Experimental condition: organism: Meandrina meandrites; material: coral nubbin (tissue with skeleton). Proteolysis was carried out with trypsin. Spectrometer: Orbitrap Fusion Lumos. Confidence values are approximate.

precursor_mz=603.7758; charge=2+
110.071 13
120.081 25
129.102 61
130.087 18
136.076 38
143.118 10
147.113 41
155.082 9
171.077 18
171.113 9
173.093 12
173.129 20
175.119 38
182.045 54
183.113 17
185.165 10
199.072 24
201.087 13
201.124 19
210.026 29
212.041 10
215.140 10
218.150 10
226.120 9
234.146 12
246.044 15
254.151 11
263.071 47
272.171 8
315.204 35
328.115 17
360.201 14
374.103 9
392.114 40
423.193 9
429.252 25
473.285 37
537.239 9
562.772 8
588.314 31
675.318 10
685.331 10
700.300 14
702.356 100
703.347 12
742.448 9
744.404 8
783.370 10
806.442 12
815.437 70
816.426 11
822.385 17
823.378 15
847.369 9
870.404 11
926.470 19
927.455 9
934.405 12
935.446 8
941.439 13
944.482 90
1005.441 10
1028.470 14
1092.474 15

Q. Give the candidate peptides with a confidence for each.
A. DM(ox)ELNDLNAR [99%]

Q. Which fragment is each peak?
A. 702.356 = y_6 | 944.482 = y_8 | 815.437 = y_7 | 263.071 = b_2 | 392.114 = b_3 | 175.119 = y_1 | 473.285 = y_4 | 588.314 = y_5 | 199.072 = b_2-CH4SO | 926.470 = y_8-H2O | 328.115 = b_3-CH4SO | 360.201 = y_3 | 685.331 = y_6-NH3 | 927.455 = y_8-NH3 | 374.103 = b_3-H2O

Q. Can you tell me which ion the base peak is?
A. You are looking at y_6 at m/z 702.356, which corresponds to the last 6 residues (NDLNAR), charge 1+.

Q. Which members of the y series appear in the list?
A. y1, y3, y4, y5, y6, y7 and y8.

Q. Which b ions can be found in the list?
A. b2 and b3.